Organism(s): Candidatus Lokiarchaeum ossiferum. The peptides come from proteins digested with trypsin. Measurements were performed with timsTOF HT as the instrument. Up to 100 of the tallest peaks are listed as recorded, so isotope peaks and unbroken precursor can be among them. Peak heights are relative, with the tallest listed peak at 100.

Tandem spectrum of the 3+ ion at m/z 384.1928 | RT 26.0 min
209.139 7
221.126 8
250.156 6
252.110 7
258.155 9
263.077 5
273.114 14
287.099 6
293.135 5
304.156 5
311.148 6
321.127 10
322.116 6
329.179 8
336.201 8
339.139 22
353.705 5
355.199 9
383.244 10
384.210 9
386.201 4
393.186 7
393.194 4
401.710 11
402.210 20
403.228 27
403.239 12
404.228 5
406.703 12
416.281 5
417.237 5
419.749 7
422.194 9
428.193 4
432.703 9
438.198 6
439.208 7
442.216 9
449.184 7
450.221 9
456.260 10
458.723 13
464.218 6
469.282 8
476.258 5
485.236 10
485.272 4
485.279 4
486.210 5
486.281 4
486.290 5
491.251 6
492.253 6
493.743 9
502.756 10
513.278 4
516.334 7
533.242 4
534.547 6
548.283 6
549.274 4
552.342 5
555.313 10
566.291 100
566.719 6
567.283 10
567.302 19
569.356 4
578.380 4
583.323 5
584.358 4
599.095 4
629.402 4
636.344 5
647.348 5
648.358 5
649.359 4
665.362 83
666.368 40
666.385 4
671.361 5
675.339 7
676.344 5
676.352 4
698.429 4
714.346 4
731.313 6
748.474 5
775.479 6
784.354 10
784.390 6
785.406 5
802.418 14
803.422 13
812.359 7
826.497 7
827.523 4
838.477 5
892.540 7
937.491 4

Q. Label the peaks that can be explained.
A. 403.23 y3 +IDR, 566.29 y4 +Y, 665.36 y5 +V, 802.42 y6 +H, 401.71 y6++, 486.21 b4, 273.11 y2-NH3, 386.20 y3-NH3, 548.28 y4-H2O, 549.27 y4-NH3, 647.35 y5-H2O, 785.41 y6-NH3, 393.19 y6-NH3++, 450.22 y7-NH3++, 493.74 y8-NH3++, 731.31 b6-NH3, 321.13 int SNH-H2O, 339.14 int SNH, 491.25 int VYID, 513.28 int HVYI, 404.23 y3 13C, 666.37 y5 13C, 803.42 y6 13C

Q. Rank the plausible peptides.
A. FSNHVYIDR (confidence 0.98)

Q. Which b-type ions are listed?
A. b4.